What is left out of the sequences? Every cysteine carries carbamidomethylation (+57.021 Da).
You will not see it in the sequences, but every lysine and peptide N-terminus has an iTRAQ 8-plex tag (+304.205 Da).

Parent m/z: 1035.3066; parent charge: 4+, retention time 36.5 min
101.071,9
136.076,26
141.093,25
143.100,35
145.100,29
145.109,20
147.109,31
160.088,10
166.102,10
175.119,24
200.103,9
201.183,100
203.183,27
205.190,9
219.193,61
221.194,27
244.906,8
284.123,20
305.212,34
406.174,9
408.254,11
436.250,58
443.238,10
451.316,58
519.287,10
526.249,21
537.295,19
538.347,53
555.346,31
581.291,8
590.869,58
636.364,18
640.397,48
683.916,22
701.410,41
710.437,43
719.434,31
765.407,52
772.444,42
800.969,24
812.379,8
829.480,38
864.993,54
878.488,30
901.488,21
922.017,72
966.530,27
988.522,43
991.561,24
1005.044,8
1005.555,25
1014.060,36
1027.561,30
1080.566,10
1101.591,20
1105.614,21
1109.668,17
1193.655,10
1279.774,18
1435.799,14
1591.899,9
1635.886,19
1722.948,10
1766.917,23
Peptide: KCLVAVSAYGANPSPEGLESAQQALSEAYSK
How sure: 0.99
Modified residues: only the fixed ones
Formula: C160[13C]21H293N46[15N]3O58S
Precursor mass error: +3.7 ppm
Backbone bonds with an ion: 17 of 30
From protein: Small ribosomal subunit protein bS20 (rpsT, B0JGK4)
Order not fixed by the main ion series: K1-V4, P13-S14, P15-A24
Fragment assignments:
101.071,9 "imm Q"
136.076,26 "imm Y"
141.093,25 "none"
143.100,35 "none"
145.100,29 "none"
145.109,20 "none"
147.109,31 "none"
160.088,10 "none"
166.102,10 "none"
175.119,24 "none"
200.103,9 "internal-AQ"
201.183,100 "none"
203.183,27 "none"
205.190,9 "none"
219.193,61 "none"
221.194,27 "none"
244.906,8 "none"
284.123,20 "internal-PEG"
305.212,34 "whole tag"
406.174,9 "none"
408.254,11 "none"
436.250,58 "none"
443.238,10 "none"
451.316,58 "y1"
519.287,10 "none"
526.249,21 "internal-PEGLE"
537.295,19 "none"
538.347,53 "y2"
555.346,31 "b4^2"
581.291,8 "internal-PSPEGL"
590.869,58 "b5^2"
636.364,18 "none"
640.397,48 "b6^2"
683.916,22 "b7^2"
701.410,41 "y3"
710.437,43 "b8-H2O^2"
719.434,31 "b8^2"
765.407,52 "none"
772.444,42 "y4"
800.969,24 "b9^2"
812.379,8 "none"
829.480,38 "b10^2"
864.993,54 "b11^2"
878.488,30 "none"
901.488,21 "y5"
922.017,72 "b12^2"
966.530,27 "none"
988.522,43 "y6"
991.561,24 "none"
1005.044,8 "b14-H2O^2"
1005.555,25 "b14-NH3^2"
1014.060,36 "b14^2"
1027.561,30 "none"
1080.566,10 "none"
1101.591,20 "y7"
1105.614,21 "none"
1109.668,17 "none"
1193.655,10 "none"
1279.774,18 "none"
1435.799,14 "none"
1591.899,9 "none"
1635.886,19 "none"
1722.948,10 "none"
1766.917,23 "none"

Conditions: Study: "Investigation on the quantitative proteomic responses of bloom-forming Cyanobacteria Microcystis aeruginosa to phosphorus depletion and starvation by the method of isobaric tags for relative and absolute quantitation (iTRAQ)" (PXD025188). In terms of species, the sample is from Microcystis aeruginosa. Protein digestion was performed with trypsin. Mass spectrometer Q Exactive HF, fragmentation HCD.